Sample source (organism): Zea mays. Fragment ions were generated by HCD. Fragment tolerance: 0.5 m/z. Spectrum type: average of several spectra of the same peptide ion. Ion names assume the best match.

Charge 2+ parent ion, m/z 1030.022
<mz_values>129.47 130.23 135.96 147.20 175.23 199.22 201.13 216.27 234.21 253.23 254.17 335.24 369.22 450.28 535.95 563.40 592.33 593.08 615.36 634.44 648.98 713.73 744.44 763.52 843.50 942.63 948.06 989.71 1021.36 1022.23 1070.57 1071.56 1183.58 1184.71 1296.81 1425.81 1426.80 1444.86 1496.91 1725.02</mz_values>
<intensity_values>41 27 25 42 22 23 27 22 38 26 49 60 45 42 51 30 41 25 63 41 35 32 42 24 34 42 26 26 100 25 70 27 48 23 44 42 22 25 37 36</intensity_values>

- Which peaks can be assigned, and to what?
  147.20 y(1) +K
234.21 y(2) +S
335.24 y(3) +T
450.28 y(4) +D
563.40 y(5) +L
634.44 y(6) +A
763.52 y(7) +E
989.71 y(9) +LL
1444.86 y(13)
254.17 b(2) +RP
369.22 b(3) +D
615.36 b(5) +MD
744.44 b(6) +E
843.50 b(7) +V
942.63 b(8) +V
1070.57 b(9) +Q
535.95 b(9)^2
1183.58 b(10) +L
592.33 b(10)^2
1296.81 b(11) +L
648.98 b(11)^2
1425.81 b(12) +E
713.73 b(12)^2
1496.91 b(13) +A
1725.02 b(15) +LD
216.27 y(2)-H2O
948.06 b(17)-H2O^2
1021.36 p-H2O^2
1071.56 b(9) isotope
1184.71 b(10) isotope
1426.80 b(12) isotope

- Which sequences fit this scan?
  RPDMDEVVQLLEALDTSK (prob. 99%)

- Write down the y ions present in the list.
  y1, y2, y3, y4, y5, y6, y7, y9 and y13.

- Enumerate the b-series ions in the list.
  b2, b3, b5, b6, b7, b8, b9, b10, b11, b12, b13 and b15.

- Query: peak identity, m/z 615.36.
  What appears at m/z 615.36 is b(5), namely the first 5 residues (RPDMD), charge 1+.